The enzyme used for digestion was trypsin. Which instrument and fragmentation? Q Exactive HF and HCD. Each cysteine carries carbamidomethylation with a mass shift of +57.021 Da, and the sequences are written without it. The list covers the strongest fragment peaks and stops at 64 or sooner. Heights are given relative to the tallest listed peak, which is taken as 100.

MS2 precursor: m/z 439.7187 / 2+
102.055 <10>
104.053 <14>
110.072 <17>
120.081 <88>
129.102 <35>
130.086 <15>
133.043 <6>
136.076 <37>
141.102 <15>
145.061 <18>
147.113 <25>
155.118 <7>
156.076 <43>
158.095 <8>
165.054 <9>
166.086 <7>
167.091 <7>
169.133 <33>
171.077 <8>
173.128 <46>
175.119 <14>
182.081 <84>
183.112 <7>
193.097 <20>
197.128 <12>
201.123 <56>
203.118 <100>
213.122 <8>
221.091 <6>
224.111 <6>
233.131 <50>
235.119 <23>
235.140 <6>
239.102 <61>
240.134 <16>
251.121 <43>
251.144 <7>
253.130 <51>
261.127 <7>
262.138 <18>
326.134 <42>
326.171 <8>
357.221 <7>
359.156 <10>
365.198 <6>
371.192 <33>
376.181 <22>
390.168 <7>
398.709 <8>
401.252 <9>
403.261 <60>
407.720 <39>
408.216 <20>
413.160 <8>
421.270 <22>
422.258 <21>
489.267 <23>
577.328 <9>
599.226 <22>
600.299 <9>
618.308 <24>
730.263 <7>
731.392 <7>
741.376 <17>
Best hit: M(ox)LEIGGDK (55%); else M(ox)LEINDK (30%)
More than one sequence is compatible with the scan.
Observed mass: 877.423 Da
Fragment assignments (top candidate):
147.113 y1 +K
262.138 y2 +D
376.181 y4 +GG
489.267 y5 +I
618.308 y6 +E
731.392 y7 +L
261.127 b2 +M(ox)L
390.168 b3 +E
129.102 y1-H2O
130.086 y1-NH3
359.156 y4-NH3
600.299 y6-H2O
197.128 b2-CH4SO
326.171 b3-CH4SO
233.131 a2
407.720 parent-CH4SO^2
102.055 immonium E
104.053 immonium M